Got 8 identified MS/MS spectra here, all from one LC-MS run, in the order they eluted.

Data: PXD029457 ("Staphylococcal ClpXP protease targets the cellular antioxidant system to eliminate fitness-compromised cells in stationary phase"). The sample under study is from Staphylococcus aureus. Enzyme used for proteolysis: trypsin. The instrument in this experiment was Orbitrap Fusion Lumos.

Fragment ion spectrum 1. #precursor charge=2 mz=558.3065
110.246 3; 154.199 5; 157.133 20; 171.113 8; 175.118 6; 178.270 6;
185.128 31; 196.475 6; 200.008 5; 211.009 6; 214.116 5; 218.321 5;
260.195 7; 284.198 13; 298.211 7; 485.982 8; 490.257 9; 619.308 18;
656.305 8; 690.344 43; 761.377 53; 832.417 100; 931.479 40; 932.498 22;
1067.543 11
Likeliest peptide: ALVAAAELSDR
Chance of being right: 0.99
Calculated mass: 1114.5982 Da
Share of listed intensity explained: 77%
Bond coverage: 7 of 10
Ion assignments: 175.118 [y(1)], 490.257 [y(4)], 619.308 [y(5)], 690.344 [y(6)], 761.377 [y(7)], 832.417 [y(8)], 931.479 [y(9)], 185.128 [b(2)], 284.198 [b(3)], 157.133 [a(2)], 171.113 [int. VA], 214.116 [int. AAA]

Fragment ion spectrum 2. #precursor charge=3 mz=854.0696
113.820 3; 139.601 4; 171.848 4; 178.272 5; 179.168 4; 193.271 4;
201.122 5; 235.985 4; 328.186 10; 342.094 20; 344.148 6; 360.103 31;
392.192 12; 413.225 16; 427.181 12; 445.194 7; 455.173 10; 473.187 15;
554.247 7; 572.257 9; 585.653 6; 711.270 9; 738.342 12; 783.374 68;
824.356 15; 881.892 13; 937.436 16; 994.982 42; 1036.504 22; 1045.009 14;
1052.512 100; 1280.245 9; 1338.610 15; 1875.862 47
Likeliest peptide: EDDLVIITADHGNDPTAPGTDHTR
Chance of being right: 0.90
Calculated mass: 2559.1837 Da
Share of listed intensity explained: 79%
Bond coverage: 10 of 23
Ion assignments: 413.225 [y(3)], 783.374 [y(7)], 392.192 [y(7)++], 1052.512 [y(10)], 1338.610 [y(13)], 738.342 [y(14)++], 881.892 [y(17)++], 1875.862 [y(18)], 994.982 [y(19)++], 360.103 [b(3)], 473.187 [b(4)], 572.257 [b(5)], 937.436 [y(9)-H2O], 342.094 [b(3)-H2O], 455.173 [b(4)-H2O], 554.247 [b(5)-H2O], 445.194 [a(4)], 328.186 [int. DLV], 344.148 [int. DDL]

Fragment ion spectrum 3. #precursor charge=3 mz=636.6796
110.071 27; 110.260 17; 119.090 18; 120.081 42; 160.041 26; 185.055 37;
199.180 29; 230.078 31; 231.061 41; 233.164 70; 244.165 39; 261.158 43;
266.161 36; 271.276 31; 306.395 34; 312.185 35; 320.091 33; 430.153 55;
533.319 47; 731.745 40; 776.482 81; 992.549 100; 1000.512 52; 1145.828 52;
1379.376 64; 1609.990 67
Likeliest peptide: DDAQIIFIDTPGIHKPK
Chance of being right: 0.90
Calculated mass: 1907.0153 Da
Share of listed intensity explained: 38%
Bond coverage: 5 of 16
Ion assignments: 244.165 [y(2)], 776.482 [y(7)], 992.549 [y(9)], 231.061 [b(2)], 430.153 [b(4)], 533.319 [int. PGIHK], 110.071 [imm. H], 120.081 [imm. F]

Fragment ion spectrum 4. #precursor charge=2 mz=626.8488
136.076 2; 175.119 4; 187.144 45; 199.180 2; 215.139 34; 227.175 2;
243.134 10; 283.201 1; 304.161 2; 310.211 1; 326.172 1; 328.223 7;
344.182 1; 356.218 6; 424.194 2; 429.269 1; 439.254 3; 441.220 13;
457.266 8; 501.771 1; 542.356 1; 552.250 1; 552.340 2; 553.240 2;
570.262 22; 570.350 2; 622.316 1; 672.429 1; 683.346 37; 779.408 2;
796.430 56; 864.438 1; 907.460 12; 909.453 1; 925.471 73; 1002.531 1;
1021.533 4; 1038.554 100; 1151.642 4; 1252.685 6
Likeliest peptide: TLLELIEHER
Chance of being right: 0.99
Calculated mass: 1251.6823 Da
Share of listed intensity explained: 97%
Bond coverage: 9 of 9
Ion assignments: 175.119 [y(1)], 304.161 [y(2)], 441.220 [y(3)], 570.262 [y(4)], 683.346 [y(5)], 796.430 [y(6)], 925.471 [y(7)], 1038.554 [y(8)], 1151.642 [y(9)], 215.139 [b(2)], 328.223 [b(3)], 457.266 [b(4)], 570.350 [b(5)], 424.194 [y(3)-NH3], 552.250 [y(4)-H2O], 553.240 [y(4)-NH3], 779.408 [y(6)-NH3], 907.460 [y(7)-H2O], 1021.533 [y(8)-NH3], 310.211 [b(3)-H2O], 439.254 [b(4)-H2O], 552.340 [b(5)-H2O], 187.144 [a(2)], 429.269 [a(4)], 542.356 [a(5)], 1252.685 [parent], 199.180 [int. LL-CO], 227.175 [int. LL], 243.134 [int. LE], 356.218 [int. LLE]

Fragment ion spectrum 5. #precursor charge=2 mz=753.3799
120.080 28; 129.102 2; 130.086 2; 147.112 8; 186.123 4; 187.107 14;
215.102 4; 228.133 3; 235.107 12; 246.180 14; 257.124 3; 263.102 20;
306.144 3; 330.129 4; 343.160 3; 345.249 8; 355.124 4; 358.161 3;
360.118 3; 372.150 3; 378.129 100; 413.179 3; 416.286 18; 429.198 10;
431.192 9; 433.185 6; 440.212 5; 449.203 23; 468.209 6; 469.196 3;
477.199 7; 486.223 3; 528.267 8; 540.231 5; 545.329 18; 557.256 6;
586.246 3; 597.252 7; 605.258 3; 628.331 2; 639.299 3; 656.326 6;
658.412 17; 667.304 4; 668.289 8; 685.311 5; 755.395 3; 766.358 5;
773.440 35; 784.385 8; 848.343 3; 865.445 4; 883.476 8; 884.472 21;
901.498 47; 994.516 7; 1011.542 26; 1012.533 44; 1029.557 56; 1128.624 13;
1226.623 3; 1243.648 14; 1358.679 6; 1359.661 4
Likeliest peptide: FDDVQQDIEAVVK
Chance of being right: 0.99
Calculated mass: 1504.7409 Da
Share of listed intensity explained: 81%
Bond coverage: 12 of 12
Ion assignments: 147.112 [y(1)], 246.180 [y(2)], 345.249 [y(3)], 416.286 [y(4)], 545.329 [y(5)], 658.412 [y(6)], 773.440 [y(7)], 901.498 [y(8)], 1029.557 [y(9)], 1128.624 [y(10)], 1243.648 [y(11)], 1358.679 [y(12)], 263.102 [b(2)], 378.129 [b(3)], 477.199 [b(4)], 605.258 [b(5)], 848.343 [b(7)], 129.102 [y(1)-H2O], 130.086 [y(1)-NH3], 884.472 [y(8)-NH3], 1011.542 [y(9)-H2O], 1012.533 [y(9)-NH3], 1226.623 [y(11)-NH3], 360.118 [b(3)-H2O], 235.107 [a(2)], 449.203 [a(4)], 187.107 [int. DV-CO], 215.102 [int. DV], 228.133 [int. VQ], 257.124 [int. QQ], 330.129 [int. DDV], 343.160 [int. DVQ], 358.161 [int. DIE], 372.150 [int. QQD], 429.198 [int. DIEA], 486.223 [int. QDIE], 120.080 [imm. F]

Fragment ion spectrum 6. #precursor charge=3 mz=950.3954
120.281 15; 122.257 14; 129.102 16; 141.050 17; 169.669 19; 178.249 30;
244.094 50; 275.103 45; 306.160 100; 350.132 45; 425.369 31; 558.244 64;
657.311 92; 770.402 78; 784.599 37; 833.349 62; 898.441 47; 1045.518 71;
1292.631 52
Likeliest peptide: EYGVDEDQYSNEDEMFQLVHDMR
Chance of being right: 0.90
Calculated mass: 2848.1592 Da
Share of listed intensity explained: 67%
Bond coverage: 7 of 22
Ion assignments: 306.160 [y(2)], 558.244 [y(4)], 657.311 [y(5)], 770.402 [y(6)], 898.441 [y(7)], 1045.518 [y(8)], 350.132 [b(3)], 275.103 [b(2)-H2O], 244.094 [int. DQ]

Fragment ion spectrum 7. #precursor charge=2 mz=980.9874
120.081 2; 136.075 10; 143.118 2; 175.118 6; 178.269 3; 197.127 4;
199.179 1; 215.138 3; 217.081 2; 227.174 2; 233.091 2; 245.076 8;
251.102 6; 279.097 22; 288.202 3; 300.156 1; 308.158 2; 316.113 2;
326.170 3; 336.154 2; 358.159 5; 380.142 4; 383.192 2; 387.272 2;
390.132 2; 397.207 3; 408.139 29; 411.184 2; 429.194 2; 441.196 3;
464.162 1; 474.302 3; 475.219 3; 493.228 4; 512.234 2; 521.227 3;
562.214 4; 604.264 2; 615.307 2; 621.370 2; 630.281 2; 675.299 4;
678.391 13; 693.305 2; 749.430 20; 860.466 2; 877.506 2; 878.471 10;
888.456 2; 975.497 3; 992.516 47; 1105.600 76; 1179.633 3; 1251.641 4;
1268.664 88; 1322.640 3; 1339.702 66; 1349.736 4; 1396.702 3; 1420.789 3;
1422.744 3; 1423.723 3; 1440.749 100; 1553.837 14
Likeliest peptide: YDEITAYLNEAGFSVIR
Chance of being right: 0.99
Calculated mass: 1959.9578 Da
Share of listed intensity explained: 90%
Bond coverage: 15 of 16
Ion assignments: 175.118 [y(1)], 288.202 [y(2)], 387.272 [y(3)], 474.302 [y(4)], 621.370 [y(5)], 678.391 [y(6)], 749.430 [y(7)], 878.471 [y(8)], 992.516 [y(9)], 1105.600 [y(10)], 1268.664 [y(11)], 1339.702 [y(12)], 1440.749 [y(13)], 1553.837 [y(14)], 279.097 [b(2)], 408.139 [b(3)], 521.227 [b(4)], 693.305 [b(6)], 860.466 [y(8)-H2O], 975.497 [y(9)-NH3], 1251.641 [y(11)-NH3], 1422.744 [y(13)-H2O], 1423.723 [y(13)-NH3], 390.132 [b(3)-H2O], 604.264 [b(5)-H2O], 675.299 [b(6)-H2O], 251.102 [a(2)], 380.142 [a(3)], 493.228 [a(4)], 197.127 [int. IT-H2O], 215.138 [int. IT], 217.081 [int. DE-CO], 245.076 [int. DE], 336.154 [int. TAY], 358.159 [int. DEI], 120.081 [imm. F], 136.075 [imm. Y]

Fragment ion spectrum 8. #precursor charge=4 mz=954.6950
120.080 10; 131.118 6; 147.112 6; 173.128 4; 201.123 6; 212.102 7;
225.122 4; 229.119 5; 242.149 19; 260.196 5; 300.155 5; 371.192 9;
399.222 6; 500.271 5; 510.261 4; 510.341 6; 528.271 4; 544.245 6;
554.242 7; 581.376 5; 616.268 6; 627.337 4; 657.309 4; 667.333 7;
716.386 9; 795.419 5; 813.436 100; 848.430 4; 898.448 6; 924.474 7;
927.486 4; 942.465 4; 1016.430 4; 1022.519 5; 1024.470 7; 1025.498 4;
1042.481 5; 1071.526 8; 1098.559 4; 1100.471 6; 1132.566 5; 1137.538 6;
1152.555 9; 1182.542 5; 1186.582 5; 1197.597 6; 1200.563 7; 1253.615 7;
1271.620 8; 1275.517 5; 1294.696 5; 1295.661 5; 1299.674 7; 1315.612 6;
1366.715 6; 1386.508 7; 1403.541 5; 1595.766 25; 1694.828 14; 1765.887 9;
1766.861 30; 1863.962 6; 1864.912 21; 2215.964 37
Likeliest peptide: ASQTNNPLESLFGGAIPNFGQNNEDEEEPPTEEIK
Chance of being right: 0.90
Calculated mass: 3814.7446 Da
Share of listed intensity explained: 50%
Bond coverage: 11 of 34
Ion assignments: 147.112 [y(1)], 260.196 [y(2)], 716.386 [y(6)], 813.436 [y(7)], 942.465 [y(8)], 1071.526 [y(9)], 1200.563 [y(10)], 1315.612 [y(11)], 2215.964 [y(19)], 616.268 [b(6)], 1042.481 [b(10)], 500.271 [y(4)-H2O], 795.419 [y(7)-H2O], 924.474 [y(8)-H2O], 1182.542 [y(10)-H2O], 1024.470 [b(10)-H2O], 1137.538 [b(11)-H2O], 173.128 [int. SL-CO], 201.123 [int. SL], 212.102 [int. NP], 242.149 [int. GAI], 554.242 [int. PPTEE], 667.333 [int. PPTEEI], 120.080 [imm. F]